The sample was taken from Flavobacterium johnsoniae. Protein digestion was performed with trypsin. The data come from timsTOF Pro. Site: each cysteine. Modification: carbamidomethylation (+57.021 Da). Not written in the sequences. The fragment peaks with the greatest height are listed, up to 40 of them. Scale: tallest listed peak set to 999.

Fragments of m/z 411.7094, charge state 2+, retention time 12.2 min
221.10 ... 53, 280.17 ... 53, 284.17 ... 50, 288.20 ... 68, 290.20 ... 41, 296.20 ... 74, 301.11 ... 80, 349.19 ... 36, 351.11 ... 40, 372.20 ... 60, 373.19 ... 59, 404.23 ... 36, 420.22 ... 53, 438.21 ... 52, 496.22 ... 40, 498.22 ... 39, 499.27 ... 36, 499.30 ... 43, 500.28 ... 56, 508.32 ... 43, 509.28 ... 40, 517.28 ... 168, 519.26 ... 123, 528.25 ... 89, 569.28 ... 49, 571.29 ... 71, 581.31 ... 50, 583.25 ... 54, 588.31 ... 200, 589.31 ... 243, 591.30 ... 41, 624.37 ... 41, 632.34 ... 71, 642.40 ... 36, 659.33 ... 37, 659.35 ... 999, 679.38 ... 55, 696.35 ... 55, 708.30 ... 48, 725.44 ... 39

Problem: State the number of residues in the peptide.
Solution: The peptide is 7 residues long.

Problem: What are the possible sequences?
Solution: YAANDIR
Match probability: 0.98
Lower-ranked matches: nothing close

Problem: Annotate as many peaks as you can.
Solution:
  288.20 y2
  517.28 y4
  588.31 y5
  659.35 y6
  499.27 y4-H2O
  571.29 y5-NH3

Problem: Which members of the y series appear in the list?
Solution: y2, y4, y5 and y6.

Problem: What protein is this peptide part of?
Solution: Starch-binding associating with outer membrane (SAMN05444388_101739, A0A1M5H851), residues 333 to 339.

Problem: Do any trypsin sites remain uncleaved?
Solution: It has none.

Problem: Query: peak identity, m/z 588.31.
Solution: The peak at m/z 588.31 belongs to y5, i.e. the last 5 residues (ANDIR), charge 1+.